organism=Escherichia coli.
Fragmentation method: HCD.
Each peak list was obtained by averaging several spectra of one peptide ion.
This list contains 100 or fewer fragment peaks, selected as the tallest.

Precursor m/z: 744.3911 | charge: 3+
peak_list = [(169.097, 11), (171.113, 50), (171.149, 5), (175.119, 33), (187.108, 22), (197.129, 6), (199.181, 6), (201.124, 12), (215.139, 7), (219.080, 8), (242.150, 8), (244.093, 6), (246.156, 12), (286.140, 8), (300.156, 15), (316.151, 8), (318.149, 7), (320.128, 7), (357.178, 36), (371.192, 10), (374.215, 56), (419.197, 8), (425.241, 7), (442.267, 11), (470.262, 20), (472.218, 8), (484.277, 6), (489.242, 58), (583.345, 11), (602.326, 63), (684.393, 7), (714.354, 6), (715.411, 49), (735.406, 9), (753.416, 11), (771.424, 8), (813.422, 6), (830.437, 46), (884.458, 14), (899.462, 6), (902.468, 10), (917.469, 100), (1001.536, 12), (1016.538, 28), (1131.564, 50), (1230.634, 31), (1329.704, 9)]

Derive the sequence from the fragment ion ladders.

Precursor record: m/z 744.3911 | charge 3+ | neutral mass 2230.151 Da.

For the y series, read from the C-terminus and start from water plus a proton (19.018):
y1 175.119: +156.101 = R
y2 246.156: +71.037 = A
y3 374.215: +128.059 = Q
y4 489.242: +115.027 = D
y5 602.326: +113.084 = L/I
y6 715.411: +113.085 = L/I
y7 830.437: +115.026 = D
y8 917.469: +87.032 = S
y9 1016.538: +99.069 = V
y10 1131.564: +115.026 = D
y11 1230.634: +99.070 = V
y12 1329.704: +99.070 = V
Delta (MH+ - last y): 901.45 = an unresolved gap

We read the b series from the N-terminus, starting from a proton (1.007):
b2 171.113: +170.106 = perhaps A + V, or G + L/I (order unknown)
b3 242.150: +71.037 = A
b4 357.178: +115.028 = D
b5 470.262: +113.084 = L/I
b6 583.345: +113.083 = L/I
b7 684.393: +101.048 = T
b8 771.424: +87.031 = S
b9 902.468: +131.044 = M
b10 1001.536: +99.068 = V

Combined: {170.106}ADLLTSMVVDVSDLLDQAR. These steps give only the mass of each gap. Read L as L or I.

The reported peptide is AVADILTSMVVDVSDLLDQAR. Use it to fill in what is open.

170.106: AV, 170.106 by calculation
Total: 2230.151 Da calculated, 2230.151 Da from the precursor.

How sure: 0.99
Peak labels: [(917.469, "y(8)"), (602.326, "y(5)"), (489.242, "y(4)"), (374.215, "y(3)"), (171.113, "b(2)"), (1131.564, "y(10)"), (715.411, "y(6)"), (830.437, "y(7)"), (357.178, "b(4)"), (175.119, "y(1)"), (1230.634, "y(11)"), (1016.538, "y(9)"), (187.108, "internal-VS"), (470.262, "b(5)"), (300.156, "internal-ADI"), (884.458, "b(9)-H2O"), (1001.536, "b(10)"), (246.156, "y(2)"), (583.345, "b(6)"), (753.416, "b(8)-H2O"), (169.097, "internal-VS-H2O"), (442.267, "a(5)"), (902.468, "b(9)"), (1329.704, "y(12)"), (286.140, "internal-VAD"), (242.150, "b(3)"), (219.080, "internal-SM"), (316.151, "internal-SDL"), (419.197, "internal-TSMV"), (771.424, "b(8)"), (472.218, "y(4)-NH3"), (320.128, "internal-TSM"), (215.139, "internal-LT"), (318.149, "internal-SMV"), (684.393, "b(7)"), (244.093, "internal-DQ"), (197.129, "internal-LT-H2O"), (899.462, "y(8)-H2O")]